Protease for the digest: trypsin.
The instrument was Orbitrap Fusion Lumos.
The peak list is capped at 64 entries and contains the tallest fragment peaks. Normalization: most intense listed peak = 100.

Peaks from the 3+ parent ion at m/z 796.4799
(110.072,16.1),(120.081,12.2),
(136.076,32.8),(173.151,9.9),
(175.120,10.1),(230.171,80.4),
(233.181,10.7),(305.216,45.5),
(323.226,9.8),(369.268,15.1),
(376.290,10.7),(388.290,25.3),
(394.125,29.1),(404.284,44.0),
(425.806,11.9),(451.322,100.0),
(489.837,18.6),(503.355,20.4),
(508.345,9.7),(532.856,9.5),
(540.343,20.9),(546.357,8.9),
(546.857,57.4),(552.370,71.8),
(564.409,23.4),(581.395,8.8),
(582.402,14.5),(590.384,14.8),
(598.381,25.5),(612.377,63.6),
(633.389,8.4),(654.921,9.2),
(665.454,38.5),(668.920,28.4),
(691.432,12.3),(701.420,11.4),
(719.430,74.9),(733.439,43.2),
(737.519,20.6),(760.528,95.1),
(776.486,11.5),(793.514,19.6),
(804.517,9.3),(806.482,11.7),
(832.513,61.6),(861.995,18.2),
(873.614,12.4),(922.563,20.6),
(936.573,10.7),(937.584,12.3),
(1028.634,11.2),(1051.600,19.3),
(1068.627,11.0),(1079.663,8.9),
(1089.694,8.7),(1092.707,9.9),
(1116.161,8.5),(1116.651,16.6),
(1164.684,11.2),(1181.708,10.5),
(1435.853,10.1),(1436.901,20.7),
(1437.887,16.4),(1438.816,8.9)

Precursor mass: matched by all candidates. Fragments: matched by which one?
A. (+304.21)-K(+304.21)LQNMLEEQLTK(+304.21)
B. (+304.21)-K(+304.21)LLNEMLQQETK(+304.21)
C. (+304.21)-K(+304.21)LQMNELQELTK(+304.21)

(A)
Matches (b and y ions) = 16 for A, 5 for B and 12 for C.

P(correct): 99%
Identified fragments:
| m/z | ion |
|---|---|
| 451.322 | y1 |
| 552.370 | y2 |
| 612.377 | b5 2+ |
| 546.857 | b4 2+ |
| 305.216 | intact tag |
| 733.439 | b7 2+ |
| 665.454 | y3 |
| 668.920 | b6 2+ |
| 922.563 | y5 |
| 737.519 | b1 |
| 793.514 | y4 |
| 1051.600 | y6 |
| 489.837 | b3 2+ |
| 861.995 | b9 2+ |
| 425.806 | b2 2+ |
| 776.486 | y4-NH3 |
| 1164.684 | y7 |
| 1092.707 | b4 |